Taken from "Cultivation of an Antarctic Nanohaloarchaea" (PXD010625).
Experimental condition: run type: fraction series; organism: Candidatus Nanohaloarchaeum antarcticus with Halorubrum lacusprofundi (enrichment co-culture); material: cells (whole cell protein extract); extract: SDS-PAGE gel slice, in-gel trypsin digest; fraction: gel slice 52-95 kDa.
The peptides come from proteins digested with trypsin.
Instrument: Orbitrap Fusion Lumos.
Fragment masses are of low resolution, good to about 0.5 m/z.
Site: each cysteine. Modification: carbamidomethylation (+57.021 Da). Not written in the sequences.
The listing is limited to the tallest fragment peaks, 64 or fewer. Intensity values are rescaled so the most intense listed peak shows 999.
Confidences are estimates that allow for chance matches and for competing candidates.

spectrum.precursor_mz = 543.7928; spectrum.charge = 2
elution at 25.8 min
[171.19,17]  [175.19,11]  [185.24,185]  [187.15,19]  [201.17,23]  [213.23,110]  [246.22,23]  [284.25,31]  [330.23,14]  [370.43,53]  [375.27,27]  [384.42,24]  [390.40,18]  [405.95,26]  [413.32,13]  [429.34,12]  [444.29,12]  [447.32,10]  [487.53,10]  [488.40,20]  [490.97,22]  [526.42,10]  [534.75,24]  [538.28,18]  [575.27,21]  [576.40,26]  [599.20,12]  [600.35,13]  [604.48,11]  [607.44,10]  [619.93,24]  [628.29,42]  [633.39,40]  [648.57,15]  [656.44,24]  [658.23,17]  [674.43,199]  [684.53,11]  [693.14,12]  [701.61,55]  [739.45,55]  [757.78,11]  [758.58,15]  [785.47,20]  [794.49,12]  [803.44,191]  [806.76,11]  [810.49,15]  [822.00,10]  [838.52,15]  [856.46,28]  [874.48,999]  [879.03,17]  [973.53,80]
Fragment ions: 185.24 is a2 | 213.23 is b2 | 246.22 is y2 | 284.25 is b3 | 375.27 is y3 | 488.40 is y4 | 534.75 is precursor-18(2+) | 656.44 is y6-18 | 674.43 is y6 | 785.47 is y7-18 | 803.44 is y7 | 856.46 is y8-18 | 874.48 is y8 | 973.53 is y9
Candidate: LVAEEGIEAR
Reliability: secure, 99%
Modified residues: none; Molecular formula: C46H79N13O17; Theoretical neutral mass: 1085.5717 Da; Precursor mass error: -0.6 ppm; Bonds covered: 7 of 9; Neutral mass: 1085.571 Da; Order taken from the database: E5-G6, A9-R10